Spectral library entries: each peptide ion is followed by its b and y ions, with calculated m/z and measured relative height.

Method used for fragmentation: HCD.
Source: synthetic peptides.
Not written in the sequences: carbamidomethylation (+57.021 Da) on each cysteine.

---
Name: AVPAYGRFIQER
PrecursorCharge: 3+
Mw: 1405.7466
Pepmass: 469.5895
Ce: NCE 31
peaks:
  - [171.113, 69, "b2"]
  - [175.119, 65, "y1"]
  - [304.162, 4, "y2"]
  - [424.741, 5, "y6++"]
  - [432.220, 24, "y3"]
  - [453.251, 57, "y7++"]
  - [534.783, 500, "y8++"]
  - [570.301, 798, "y9++"]
  - [618.828, 999, "y10++"]
  - [692.373, 33, "y5"]

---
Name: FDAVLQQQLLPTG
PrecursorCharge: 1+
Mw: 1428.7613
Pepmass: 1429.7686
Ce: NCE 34
peaks:
  - [263.103, 365, "b2"]
  - [274.140, 259, "y3"]
  - [334.140, 999, "b3"]
  - [433.208, 735, "b4"]
  - [546.292, 538, "b5"]
  - [674.351, 354, "b6"]
  - [802.409, 378, "b7"]
  - [930.468, 311, "b8"]
  - [1043.552, 190, "b9"]

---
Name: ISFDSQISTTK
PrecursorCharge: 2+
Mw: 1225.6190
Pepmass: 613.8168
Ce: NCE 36
peaks:
  - [147.113, 281, "y1"]
  - [201.123, 454, "b2"]
  - [248.160, 305, "y2"]
  - [349.208, 321, "y3"]
  - [436.240, 999, "y4"]
  - [463.219, 55, "b4"]
  - [549.324, 543, "y5"]
  - [677.383, 153, "y6"]
  - [678.309, 118, "b6"]
  - [764.415, 780, "y7"]
  - [879.442, 902, "y8"]
  - [1026.510, 506, "y9"]
  - [1113.542, 841, "y10"]

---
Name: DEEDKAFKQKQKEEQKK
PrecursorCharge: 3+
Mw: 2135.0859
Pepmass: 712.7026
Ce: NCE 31
peaks:
  - [147.113, 602, "y1"]
  - [245.077, 999, "b2"]
  - [275.208, 192, "y2"]
  - [374.119, 207, "b3"]
  - [403.266, 186, "y3"]
  - [489.146, 185, "b4"]
  - [523.304, 188, "y8++"]
  - [532.309, 167, "y4"]
  - [546.254, 82, "b9++"]
  - [587.333, 192, "y9++"]
  - [610.301, 235, "b10++"]
  - [617.241, 139, "b5"]
  - [651.380, 282, "y10++"]
  - [661.352, 294, "y5"]
  - [688.278, 309, "b6"]
  - [724.915, 355, "y11++"]
  - [738.378, 158, "b12++"]
  - [760.433, 768, "y12++"]
  - [789.446, 374, "y6"]
  - [824.481, 599, "y13++"]
  - [835.347, 206, "b7"]
  - [867.421, 283, "b14++"]
  - [881.994, 546, "y14++"]
  - [917.505, 312, "y7"]
  - [931.450, 388, "b15++"]
  - [946.515, 578, "y15++"]
  - [963.442, 156, "b8"]
  - [995.497, 542, "b16++"]
  - [1045.600, 134, "y8"]
  - [1219.595, 65, "b10"]

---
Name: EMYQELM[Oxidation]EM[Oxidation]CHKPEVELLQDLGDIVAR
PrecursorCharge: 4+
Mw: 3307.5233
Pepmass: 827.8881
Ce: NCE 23
peaks:
  - [175.119, 58, "y1"]
  - [246.156, 65, "y2"]
  - [261.090, 71, "b2"]
  - [315.682, 15, "y6++"]
  - [345.224, 142, "y3"]
  - [372.224, 62, "y7++"]
  - [429.738, 25, "y8++"]
  - [458.309, 117, "y4"]
  - [493.767, 154, "y9++"]
  - [550.309, 28, "y10++"]
  - [573.336, 202, "y5"]
  - [630.357, 999, "y6"]
  - [671.372, 16, "y12++"]
  - [737.314, 94, "b17+++"]
  - [743.441, 211, "y7"]
  - [775.009, 81, "b18+++"]
  - [785.428, 43, "y14++"]
  - [817.695, 77, "b19+++"]
  - [856.037, 212, "b20+++"]
  - [858.468, 432, "y8"]
  - [893.732, 23, "b21+++"]
  - [962.466, 31, "y24+++"]
  - [986.527, 164, "y9"]
  - [1048.925, 48, "b16++"]
  - [1105.467, 219, "b17++"]
  - [1120.064, 28, "y19++"]
  - [1162.009, 206, "b18++"]
  - [1226.039, 47, "b19++"]
  - [1283.552, 255, "b20++"]

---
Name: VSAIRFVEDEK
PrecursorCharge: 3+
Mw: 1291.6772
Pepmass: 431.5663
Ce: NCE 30
peaks:
  - [147.113, 400, "y1"]
  - [187.108, 146, "b2"]
  - [258.145, 287, "b3"]
  - [276.155, 218, "y2"]
  - [391.182, 66, "y3"]
  - [518.277, 63, "y8++"]
  - [520.225, 19, "y4"]
  - [553.796, 359, "y9++"]
  - [597.312, 999, "y10++"]
  - [674.398, 71, "b6"]
  - [766.362, 15, "y6"]
  - [922.463, 15, "y7"]

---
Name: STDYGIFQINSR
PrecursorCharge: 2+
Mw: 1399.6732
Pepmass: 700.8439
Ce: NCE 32
peaks:
  - [175.119, 44, "y1"]
  - [189.087, 103, "b2"]
  - [262.151, 55, "y2"]
  - [304.114, 282, "b3"]
  - [376.194, 165, "y3"]
  - [382.706, 13, "y6++"]
  - [439.248, 3, "y7++"]
  - [467.177, 20, "b4"]
  - [489.278, 184, "y4"]
  - [524.199, 107, "b5"]
  - [549.291, 6, "y9++"]
  - [617.337, 267, "y5"]
  - [637.283, 33, "b6"]
  - [764.405, 999, "y6"]
  - [784.351, 7, "b7"]
  - [877.489, 202, "y7"]
  - [912.410, 4, "b8"]
  - [934.510, 717, "y8"]
  - [1097.574, 192, "y9"]
  - [1212.601, 161, "y10"]

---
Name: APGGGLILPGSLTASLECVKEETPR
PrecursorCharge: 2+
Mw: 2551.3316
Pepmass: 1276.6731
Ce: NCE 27
peaks:
  - [175.119, 55, "y1"]
  - [272.172, 73, "y2"]
  - [373.219, 94, "y3"]
  - [453.246, 157, "b6"]
  - [502.262, 41, "y4"]
  - [566.330, 562, "b7"]
  - [631.305, 67, "y5"]
  - [679.414, 999, "b8"]
  - [759.400, 61, "y6"]
  - [776.466, 29, "b9"]
  - [858.468, 38, "y7"]
  - [920.520, 28, "b11"]
  - [937.470, 182, "y17++"]
  - [994.012, 167, "y18++"]
  - [1018.499, 70, "y8"]
  - [1033.604, 38, "b12"]
  - [1050.554, 40, "y19++"]
  - [1107.096, 29, "y20++"]
  - [1134.652, 25, "b13"]
  - [1135.607, 46, "y21++"]
  - [1147.541, 72, "y9"]
  - [1164.117, 42, "y22++"]
  - [1192.628, 252, "y23++"]
  - [1205.689, 40, "b14"]
  - [1241.155, 84, "y24++"]
  - [1260.625, 56, "y10"]
  - [1347.657, 77, "y11"]
  - [1418.694, 64, "y12"]
  - [1519.742, 87, "y13"]
  - [1632.826, 33, "y14"]
  - [1719.858, 29, "y15"]
  - [1776.880, 42, "y16"]
  - [1873.932, 791, "y17"]
  - [1987.016, 140, "y18"]